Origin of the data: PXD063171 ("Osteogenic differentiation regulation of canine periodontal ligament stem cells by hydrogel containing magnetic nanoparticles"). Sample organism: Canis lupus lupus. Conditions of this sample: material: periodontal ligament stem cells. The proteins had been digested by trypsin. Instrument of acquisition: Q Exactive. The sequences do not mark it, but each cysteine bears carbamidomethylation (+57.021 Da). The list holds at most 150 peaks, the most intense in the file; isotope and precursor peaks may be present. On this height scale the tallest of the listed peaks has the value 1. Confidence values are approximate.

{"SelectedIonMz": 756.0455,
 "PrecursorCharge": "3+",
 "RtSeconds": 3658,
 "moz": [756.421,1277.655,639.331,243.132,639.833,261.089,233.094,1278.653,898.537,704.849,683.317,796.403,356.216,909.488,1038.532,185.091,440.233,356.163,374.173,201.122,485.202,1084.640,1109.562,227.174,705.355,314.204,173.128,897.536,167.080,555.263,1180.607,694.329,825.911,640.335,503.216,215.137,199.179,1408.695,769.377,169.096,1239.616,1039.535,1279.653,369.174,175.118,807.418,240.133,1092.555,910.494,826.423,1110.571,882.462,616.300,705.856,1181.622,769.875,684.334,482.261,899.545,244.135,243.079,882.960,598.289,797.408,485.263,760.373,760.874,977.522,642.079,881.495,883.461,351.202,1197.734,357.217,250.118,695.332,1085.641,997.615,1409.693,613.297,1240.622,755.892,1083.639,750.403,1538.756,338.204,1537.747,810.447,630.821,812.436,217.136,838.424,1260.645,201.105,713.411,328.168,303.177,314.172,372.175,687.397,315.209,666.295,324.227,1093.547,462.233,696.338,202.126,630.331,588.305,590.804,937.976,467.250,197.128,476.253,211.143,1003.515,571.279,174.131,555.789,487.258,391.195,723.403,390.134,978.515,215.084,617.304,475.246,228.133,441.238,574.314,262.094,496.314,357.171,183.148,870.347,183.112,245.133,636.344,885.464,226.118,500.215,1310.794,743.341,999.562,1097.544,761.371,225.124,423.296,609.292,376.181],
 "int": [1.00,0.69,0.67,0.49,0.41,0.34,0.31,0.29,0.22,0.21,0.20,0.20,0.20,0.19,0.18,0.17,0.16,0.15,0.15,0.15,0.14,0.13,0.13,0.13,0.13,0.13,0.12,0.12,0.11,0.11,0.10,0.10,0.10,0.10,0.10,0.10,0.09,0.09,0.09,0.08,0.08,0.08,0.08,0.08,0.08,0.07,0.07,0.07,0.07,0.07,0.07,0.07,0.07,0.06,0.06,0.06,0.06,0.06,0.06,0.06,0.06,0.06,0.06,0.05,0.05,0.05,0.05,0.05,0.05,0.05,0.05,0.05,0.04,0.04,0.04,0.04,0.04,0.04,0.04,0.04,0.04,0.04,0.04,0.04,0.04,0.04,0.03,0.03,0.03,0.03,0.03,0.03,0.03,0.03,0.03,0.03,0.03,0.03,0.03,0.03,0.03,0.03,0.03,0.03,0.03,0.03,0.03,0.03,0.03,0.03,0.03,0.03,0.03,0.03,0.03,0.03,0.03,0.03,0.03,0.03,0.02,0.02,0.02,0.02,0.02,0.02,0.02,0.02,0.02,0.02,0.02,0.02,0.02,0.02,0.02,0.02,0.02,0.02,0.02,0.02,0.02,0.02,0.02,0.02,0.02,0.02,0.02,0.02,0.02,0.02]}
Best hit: EMLELLEMPAAELLQDHQR, probability 99%
Modified residues: none | Elemental formula: C97H160N26O32S2 | Monoisotopic mass: 2265.1133 Da | Mass error: +0.6 ppm | Matched intensity: 66% | Bond coverage: 17 of 18 | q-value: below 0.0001
Annotation: y1 at 175.12, y2 at 303.18, y3 at 440.23, y4 at 555.26, y5 at 683.32, y6 at 796.40, y7 at 909.49, y8 at 1038.53, y9 at 1109.56, y10 at 1180.61, y10++ at 590.80, y11 at 1277.66, y11++ at 639.33, y12 at 1408.70, y12++ at 704.85, y13 at 1537.75, y13++ at 769.38, y14++ at 825.91, y15++ at 882.46, y17++ at 1003.52, b2 at 261.09, b3 at 374.17, b4 at 503.22, b5 at 616.30, y5-NH3 at 666.30, y9-NH3 at 1092.56, y11-NH3 at 1260.65, y11-H2O++ at 630.33, y11-NH3++ at 630.82, y13-H2O++ at 760.37, y16-H2O++ at 937.98, b2-H2O at 243.08, b3-H2O at 356.16, b4-H2O at 485.20, b5-H2O at 598.29, a2 at 233.09, a5 at 588.31, int PA at 169.10, int LL-CO at 199.18, int LE-CO at 215.14, int ML-CO at 217.14, int LE-H2O at 225.12, int LL at 227.17, int PAA at 240.13, int LE at 243.13, int ML at 245.13, int AEL at 314.17, int LEL-H2O at 338.20, int LEL at 356.22, int PAAE at 369.17, int PAAEL at 482.26, int ELLE at 485.26, int MLEL at 487.26, int LE M+1 at 244.14, b2 M+1 at 262.09, int LEL M+1 at 357.22, y3 M+1 at 441.24, b5 M+1 at 617.30, y11++ M+1 at 639.83, y11++ M+2 at 640.34, y12++ M+1 at 705.36, y12++ M+2 at 705.86, y13-H2O++ M+1 at 760.87, y13-H2O++ M+2 at 761.37, y13++ M+1 at 769.88, y6 M+1 at 797.41, y15++ M+1 at 882.96, y15++ M+2 at 883.46, y7 M+1 at 910.49, y8 M+1 at 1039.54, y9 M+1 at 1110.57, y11 M+1 at 1278.65, y11 M+2 at 1279.65, y12 M+1 at 1409.69, y13 M+1 at 1538.76